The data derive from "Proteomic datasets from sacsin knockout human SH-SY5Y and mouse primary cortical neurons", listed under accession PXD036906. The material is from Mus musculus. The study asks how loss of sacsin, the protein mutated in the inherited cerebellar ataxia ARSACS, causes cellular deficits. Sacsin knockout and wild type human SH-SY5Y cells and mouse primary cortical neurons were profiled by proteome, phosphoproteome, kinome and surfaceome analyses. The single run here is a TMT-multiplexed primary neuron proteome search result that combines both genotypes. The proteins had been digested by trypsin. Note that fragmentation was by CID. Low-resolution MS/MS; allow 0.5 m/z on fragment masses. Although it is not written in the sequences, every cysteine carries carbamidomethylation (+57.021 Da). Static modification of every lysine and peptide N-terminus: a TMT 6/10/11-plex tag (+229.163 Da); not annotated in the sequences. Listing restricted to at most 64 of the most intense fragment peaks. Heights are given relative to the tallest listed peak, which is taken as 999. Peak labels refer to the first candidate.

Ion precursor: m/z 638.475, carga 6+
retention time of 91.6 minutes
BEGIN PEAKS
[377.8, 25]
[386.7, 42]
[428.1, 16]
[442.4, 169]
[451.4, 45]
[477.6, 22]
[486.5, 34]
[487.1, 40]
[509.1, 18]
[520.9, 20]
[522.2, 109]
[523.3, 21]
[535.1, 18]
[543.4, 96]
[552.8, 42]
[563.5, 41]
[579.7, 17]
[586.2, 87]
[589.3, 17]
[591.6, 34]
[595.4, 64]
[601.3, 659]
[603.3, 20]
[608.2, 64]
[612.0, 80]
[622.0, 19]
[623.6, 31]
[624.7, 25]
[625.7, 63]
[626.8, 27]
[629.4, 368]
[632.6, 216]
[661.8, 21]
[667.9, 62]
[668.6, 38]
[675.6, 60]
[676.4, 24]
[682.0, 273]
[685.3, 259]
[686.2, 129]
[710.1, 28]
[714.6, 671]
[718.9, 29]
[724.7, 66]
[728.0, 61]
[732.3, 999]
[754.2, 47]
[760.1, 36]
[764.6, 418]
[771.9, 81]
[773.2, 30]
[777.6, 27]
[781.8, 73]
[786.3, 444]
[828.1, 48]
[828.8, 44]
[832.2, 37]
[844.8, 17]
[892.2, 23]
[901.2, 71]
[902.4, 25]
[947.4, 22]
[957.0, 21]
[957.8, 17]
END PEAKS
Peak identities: y15+++ at 601.3, y17+++ at 682.0, b2 at 522.2, b3 at 685.3, b11++ at 771.9, b2 iso1 at 523.3, b3 iso1 at 686.2
Peptide matches:
* EYYSEADASHCIQQILEAVLHCHQM(+15.99)GVVHR | 90%
PTMs: oxidation on M25
Elemental formula: C161[13C]4H254N47[15N]O51S3
Calculated monoisotopic mass: 3824.8024 Da
Backbone bonds with an ion: 5 of 29
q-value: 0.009
Order not fixed by the main ion series: E1-Y2, S4-C11, I12-Q13, Q14-I15, L16-R30